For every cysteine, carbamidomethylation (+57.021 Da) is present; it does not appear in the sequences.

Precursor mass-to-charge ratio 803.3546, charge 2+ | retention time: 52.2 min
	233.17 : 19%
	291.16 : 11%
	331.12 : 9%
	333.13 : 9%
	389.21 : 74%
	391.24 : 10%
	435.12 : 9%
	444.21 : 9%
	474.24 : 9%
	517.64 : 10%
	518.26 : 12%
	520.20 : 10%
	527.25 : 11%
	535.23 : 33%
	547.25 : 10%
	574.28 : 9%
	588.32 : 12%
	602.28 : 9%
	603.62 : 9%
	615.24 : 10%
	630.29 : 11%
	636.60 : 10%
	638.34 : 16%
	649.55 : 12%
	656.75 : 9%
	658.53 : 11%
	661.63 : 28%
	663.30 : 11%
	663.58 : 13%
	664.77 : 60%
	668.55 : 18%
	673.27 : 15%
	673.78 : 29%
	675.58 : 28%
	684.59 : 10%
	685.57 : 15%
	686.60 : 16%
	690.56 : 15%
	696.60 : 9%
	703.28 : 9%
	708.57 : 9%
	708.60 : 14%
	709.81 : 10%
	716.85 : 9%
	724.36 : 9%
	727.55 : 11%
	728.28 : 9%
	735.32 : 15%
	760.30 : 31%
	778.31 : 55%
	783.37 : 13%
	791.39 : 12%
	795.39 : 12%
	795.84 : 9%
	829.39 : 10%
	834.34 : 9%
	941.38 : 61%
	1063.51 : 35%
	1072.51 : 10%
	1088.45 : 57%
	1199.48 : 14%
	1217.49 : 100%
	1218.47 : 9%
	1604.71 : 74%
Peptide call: FLQEFYQDDESGK
How sure: 0.99
Other possibilities: n/a
Error: -3.0 ppm | Protein: DNA replication licensing factor MCM7 (MCM7, Q3ZBH9)
Assigned peaks:
- a(2), 233.17
- y(3), 291.16
- b(3), 389.21
- b(4), 518.26
- y(5), 535.23
- y(11)-NH3++, 664.77
- y(11)++, 673.27
- y(7)-H2O, 760.30
- y(7), 778.31
- y(8), 941.38
- y(9), 1088.45
- y(10)-H2O, 1199.48
- y(10), 1217.49

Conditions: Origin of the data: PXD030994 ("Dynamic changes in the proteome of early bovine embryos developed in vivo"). Source organism: Bos taurus. The study follows proteome changes across preimplantation development of bovine embryos produced in vivo in superovulated, inseminated donor cows. Pools of embryos at successive stages (8-12 cell, morula, compact morula, blastocyst in these runs) were compared by label-free spectral counting, with pairwise comparisons between consecutive stages. Embryo pools lysed, reduced, alkylated and Trypsin/LysC digested with PreOmics iST kit; one embryo-equivalent (~300 ng) on Aurora C18 nanoLC column, 120 min gradient, timsTOF Pro DDA-PASEF; spectral counting quantification. Peptides were produced with trypsin as the protease. Acquired on timsTOF Pro.